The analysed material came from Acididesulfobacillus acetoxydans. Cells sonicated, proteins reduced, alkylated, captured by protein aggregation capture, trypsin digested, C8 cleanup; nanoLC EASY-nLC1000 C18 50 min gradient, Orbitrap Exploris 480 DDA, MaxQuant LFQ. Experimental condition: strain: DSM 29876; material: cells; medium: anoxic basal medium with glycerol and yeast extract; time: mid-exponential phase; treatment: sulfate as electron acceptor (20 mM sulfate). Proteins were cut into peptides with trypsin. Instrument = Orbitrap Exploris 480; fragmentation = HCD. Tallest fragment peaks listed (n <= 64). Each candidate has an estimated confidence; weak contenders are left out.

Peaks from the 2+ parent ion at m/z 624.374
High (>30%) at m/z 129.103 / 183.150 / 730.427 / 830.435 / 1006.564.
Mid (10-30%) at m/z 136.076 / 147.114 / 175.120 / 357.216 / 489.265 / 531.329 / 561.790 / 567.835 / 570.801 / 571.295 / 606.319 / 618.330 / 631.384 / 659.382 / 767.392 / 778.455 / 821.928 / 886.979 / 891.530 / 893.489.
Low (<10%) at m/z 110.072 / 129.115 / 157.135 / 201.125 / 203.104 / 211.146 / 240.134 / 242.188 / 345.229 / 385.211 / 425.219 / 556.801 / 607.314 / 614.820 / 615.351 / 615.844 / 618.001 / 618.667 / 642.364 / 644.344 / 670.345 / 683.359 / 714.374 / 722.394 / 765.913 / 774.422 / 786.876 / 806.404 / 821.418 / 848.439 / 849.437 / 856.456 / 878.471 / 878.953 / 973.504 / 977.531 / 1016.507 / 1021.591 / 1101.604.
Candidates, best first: {"LKDIFGAKVEK": 0.99}
Modified residues: none; Explained intensity: 27%; Protein match: Phage shock protein A (IM30), suppresses sigma54-dependent transcription (DEACI_1520, A0A8S0XXA0); Location: 7-17; Measured neutral mass: 1246.733 Da; Order not shown by the fragments: G6-E10
Peaks accounted for:
129.103  y1-H2O+
147.114  y1+
242.188  b2+
357.216  b3+
567.835  y10++
631.384  y6+
778.455  y7+
891.530  y8+
1006.564  y9+